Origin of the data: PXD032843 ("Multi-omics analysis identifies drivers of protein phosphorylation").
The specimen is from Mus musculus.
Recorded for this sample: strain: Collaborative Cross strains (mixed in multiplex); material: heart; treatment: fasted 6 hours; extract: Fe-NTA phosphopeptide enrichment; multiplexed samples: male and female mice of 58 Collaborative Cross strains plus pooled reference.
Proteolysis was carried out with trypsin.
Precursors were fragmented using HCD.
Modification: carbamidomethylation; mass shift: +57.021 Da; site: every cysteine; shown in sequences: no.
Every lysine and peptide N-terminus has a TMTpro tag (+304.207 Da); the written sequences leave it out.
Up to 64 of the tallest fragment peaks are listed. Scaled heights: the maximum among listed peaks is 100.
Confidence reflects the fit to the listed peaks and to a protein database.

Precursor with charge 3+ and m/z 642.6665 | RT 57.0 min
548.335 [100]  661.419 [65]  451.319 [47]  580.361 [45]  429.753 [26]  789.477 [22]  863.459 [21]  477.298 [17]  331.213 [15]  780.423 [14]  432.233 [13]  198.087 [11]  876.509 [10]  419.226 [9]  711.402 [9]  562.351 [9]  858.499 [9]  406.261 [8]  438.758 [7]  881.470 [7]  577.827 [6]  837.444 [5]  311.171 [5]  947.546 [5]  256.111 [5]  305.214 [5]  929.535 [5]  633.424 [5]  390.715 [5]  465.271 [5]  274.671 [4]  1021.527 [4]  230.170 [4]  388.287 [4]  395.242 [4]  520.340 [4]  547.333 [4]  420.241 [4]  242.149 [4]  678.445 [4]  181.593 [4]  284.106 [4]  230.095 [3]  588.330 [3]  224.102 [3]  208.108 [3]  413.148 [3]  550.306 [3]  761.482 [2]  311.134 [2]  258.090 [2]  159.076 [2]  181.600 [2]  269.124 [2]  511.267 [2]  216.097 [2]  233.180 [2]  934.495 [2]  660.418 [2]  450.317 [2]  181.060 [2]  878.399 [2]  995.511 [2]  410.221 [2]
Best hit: TAALQSATS(ph)MEK 0.99
Theoretical neutral mass: 1924.9826 Da
Bond coverage: 11 of 11
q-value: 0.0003
Protein: Dystrophin (Dmd, P11531)
Protein's organism: Mus musculus
Order taken from the database: none
Interpreted peaks: 451.32: y1, 580.36: y2, 711.40: y3, 878.40: y4, 406.26: b1, 477.30: b2, 548.34: b3, 661.42: b4, 789.48: b5, 876.51: b6, 947.55: b7, 562.35: y2-H2O, 780.42: y4-H3PO4, 390.72: y4-H3PO4++, 881.47: y5-H3PO4, 858.50: b6-H2O, 929.54: b7-H2O, 520.34: a3, 633.42: a4, 761.48: a5, 159.08: int(SA), 198.09: int(QS-H2O), 216.10: int(QS), 242.15: int(LQ), 305.21: tag ion